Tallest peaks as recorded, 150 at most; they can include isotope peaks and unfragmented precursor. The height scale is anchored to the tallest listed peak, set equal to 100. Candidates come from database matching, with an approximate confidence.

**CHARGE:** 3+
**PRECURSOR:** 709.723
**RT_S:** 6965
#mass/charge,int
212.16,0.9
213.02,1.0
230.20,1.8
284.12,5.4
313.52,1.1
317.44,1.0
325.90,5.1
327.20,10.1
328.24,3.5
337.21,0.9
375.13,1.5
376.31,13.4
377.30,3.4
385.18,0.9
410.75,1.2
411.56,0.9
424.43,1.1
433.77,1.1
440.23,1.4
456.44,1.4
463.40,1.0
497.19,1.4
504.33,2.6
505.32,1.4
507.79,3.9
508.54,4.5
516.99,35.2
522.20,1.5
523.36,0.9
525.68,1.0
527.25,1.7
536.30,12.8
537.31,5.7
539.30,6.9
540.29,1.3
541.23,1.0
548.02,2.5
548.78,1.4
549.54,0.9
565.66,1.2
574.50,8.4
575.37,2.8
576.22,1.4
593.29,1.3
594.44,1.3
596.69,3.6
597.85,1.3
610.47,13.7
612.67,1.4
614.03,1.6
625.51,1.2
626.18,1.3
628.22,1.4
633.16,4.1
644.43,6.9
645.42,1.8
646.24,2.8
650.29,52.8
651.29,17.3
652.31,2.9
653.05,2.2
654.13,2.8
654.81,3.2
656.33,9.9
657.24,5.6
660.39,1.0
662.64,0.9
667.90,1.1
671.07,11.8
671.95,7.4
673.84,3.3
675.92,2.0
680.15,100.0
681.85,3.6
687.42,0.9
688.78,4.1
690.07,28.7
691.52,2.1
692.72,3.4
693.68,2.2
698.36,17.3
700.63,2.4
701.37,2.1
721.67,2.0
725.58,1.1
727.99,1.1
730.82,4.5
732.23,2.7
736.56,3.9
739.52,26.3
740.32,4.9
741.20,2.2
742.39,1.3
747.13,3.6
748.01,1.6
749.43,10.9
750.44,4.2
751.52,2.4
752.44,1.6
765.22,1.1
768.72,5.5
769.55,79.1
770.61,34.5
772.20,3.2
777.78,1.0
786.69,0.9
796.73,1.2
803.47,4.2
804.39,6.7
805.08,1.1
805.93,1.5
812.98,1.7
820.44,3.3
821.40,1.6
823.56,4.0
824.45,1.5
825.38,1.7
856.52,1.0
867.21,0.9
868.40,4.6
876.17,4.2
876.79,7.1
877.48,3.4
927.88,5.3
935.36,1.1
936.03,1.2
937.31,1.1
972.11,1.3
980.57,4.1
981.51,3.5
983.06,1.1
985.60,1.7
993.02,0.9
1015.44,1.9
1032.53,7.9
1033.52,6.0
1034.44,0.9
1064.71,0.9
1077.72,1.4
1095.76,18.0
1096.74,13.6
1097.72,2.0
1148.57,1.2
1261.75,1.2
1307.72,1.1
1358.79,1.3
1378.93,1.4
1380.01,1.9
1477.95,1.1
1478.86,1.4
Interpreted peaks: 376.31 = y1 | 377.30 = y1 isotope | 516.99 = y7++ | 536.30 = y2 | 537.31 = y2 isotope | 539.30 = b8-H2O++ | 574.50 = y8++ | 650.29 = y3 | 651.29 = y3 isotope | 656.33 = b4 | 657.24 = b4 isotope | 671.07 = y10-H2O++ | 680.15 = y10++ | 690.07 = b11++ | 736.56 = y11++ | 739.52 = b12++ | 749.43 = y4 | 750.44 = y4 isotope | 769.55 = b5 | 770.61 = b5 isotope | 803.47 = y5-NH3 | 820.44 = y5 | 821.40 = y5 isotope | 980.57 = b7 | 1032.53 = y7 | 1033.52 = y7 isotope | 1095.76 = b8 | 1096.74 = b8 isotope
Top hit: (tmt)-ILAEIPNDPDAVNC(cam)K(tmt) [99%]
Modified residues: a TMT 6/10/11-plex tag on the N-terminus, carbamidomethylation on C14 and a TMT 6/10/11-plex tag on K15; Molecular formula: C87[13C]8H157N21[15N]2O29S; Theoretical neutral mass: 2126.1447 Da; Explained intensity: 64%; Backbone bonds with an ion: 9 of 14; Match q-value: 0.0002; Organism: Paratrimastix pyriformis; Residues whose order the peaks leave open: I1-E4, P6-N7, P9-D10

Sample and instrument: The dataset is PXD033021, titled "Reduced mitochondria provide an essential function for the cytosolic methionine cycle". Biological source: Paratrimastix pyriformis. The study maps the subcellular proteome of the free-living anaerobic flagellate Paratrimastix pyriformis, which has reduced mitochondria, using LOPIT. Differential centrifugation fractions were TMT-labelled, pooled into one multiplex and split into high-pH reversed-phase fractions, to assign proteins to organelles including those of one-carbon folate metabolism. Recorded for this sample: material: cells; tmt channels: differential centrifugation subcellular fractions (LOPIT). Cleaved with trypsin. Recorded with CID fragmentation (instrument: Orbitrap Fusion). Fragment masses are of low resolution, good to about 0.5 m/z.